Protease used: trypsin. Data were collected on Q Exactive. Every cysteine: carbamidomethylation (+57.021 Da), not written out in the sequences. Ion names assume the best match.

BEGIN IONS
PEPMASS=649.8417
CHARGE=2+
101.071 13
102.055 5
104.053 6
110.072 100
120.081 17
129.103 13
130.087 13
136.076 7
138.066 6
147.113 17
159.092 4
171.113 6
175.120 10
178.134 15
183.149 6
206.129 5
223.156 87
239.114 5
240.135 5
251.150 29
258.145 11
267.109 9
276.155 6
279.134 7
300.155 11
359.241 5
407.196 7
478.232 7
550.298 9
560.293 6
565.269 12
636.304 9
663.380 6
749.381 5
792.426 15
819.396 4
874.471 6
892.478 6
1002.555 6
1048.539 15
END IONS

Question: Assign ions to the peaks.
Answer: 110.07 [imm. H], 223.16 [a2], 251.15 [b2], 147.11 [y1], 1048.54 [y10], 129.10 [y1-H2O], 130.09 [y1-NH3], 565.27 [y5], 258.15 [y2-H2O], 300.16 [int IGE], 550.30 [b5], 636.30 [y6], 478.23 [y4], 407.20 [y3], 663.38 [b6], 276.16 [y2], 171.11 [int IG], 104.05 [imm. M], 874.47 [b9-H2O], 892.48 [b9], 102.06 [imm. E], 749.38 [y7]

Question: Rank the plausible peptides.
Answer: HIGELIASAMEK (prob. 99%)

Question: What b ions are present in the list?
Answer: b2, b5, b6 and b9.

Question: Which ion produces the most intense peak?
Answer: m/z: 110.072 | Ion: imm. H | Description: the immonium ion of histidine

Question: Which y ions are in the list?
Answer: y1, y2, y3, y4, y5, y6, y7 and y10.